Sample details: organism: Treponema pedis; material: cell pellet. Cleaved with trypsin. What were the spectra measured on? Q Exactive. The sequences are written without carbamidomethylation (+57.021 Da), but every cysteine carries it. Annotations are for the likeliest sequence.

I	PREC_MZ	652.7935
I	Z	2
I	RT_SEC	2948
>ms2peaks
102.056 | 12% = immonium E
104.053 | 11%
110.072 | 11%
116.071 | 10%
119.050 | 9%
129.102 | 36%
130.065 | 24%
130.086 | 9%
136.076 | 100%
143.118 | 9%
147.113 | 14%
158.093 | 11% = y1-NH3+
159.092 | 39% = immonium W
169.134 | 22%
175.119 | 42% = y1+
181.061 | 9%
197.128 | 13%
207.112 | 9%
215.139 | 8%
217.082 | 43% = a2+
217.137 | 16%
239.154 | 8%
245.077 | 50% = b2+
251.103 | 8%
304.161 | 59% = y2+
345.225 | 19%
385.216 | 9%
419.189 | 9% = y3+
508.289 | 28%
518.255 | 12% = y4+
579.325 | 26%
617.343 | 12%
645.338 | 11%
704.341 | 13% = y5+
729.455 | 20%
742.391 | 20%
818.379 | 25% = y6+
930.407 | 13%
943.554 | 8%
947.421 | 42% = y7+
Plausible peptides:
#1 DEIENWVDER (very high)
PTMs: none | Theoretical neutral mass: 1303.5681 Da | Precursor error: +3.4 ppm | Backbone bonds with an ion: 8 of 9 | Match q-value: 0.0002 | Protein match: DNA-binding protein/PTS system, IIA component (TPE_1663, S5ZV71) | Location: 45-54 | Order not fixed by the main ion series: D1-E2
Apparently also in the isolation window: LRDM(+15.99)IWTDDKPVTSADYAYGIR [z=4] - 345.23 y3+, 385.22 b3+, 508.29 y4+, 579.33 y5+, 645.34 b5+, 742.39 y6+